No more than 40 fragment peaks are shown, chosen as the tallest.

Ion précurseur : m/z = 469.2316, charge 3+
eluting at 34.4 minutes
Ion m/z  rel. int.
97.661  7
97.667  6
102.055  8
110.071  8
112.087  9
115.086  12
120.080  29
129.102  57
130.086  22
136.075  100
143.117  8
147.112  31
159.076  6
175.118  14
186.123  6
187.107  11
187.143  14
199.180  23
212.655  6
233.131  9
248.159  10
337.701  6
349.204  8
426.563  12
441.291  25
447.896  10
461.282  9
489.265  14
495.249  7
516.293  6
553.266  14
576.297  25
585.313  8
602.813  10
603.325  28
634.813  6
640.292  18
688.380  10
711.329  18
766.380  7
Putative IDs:
1) M(+15.99)LRVSYSGM(+15.99)TTK (confidence 0.99)
Monoisotopic mass: 1404.6741 Da | Error: -0.8 ppm | Matched intensity: 61% | Bonds covered: 7 of 11
Peak annotations:
136.075: imm. Y
129.102: y1-H2O
147.112: y1
603.325: b5
576.297: y6-CH4SO
130.086: y1-NH3
640.292: y6
553.266: y5
489.265: y5-CH4SO
187.107: internal VS
447.896: precursor-CH4SO 3+
248.159: y2
233.131: a2
112.087: imm. R-NH3
585.313: b5-H2O
349.204: y3
766.380: b6
516.293: b4

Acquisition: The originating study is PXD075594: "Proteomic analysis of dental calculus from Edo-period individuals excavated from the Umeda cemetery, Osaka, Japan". Experimental condition: organism: Homo sapiens; material: dental calculus (archaeological). Proteins were subjected to digestion with trypsin. The measurements used Q Exactive Plus as the mass spectrometer and HCD for fragmentation.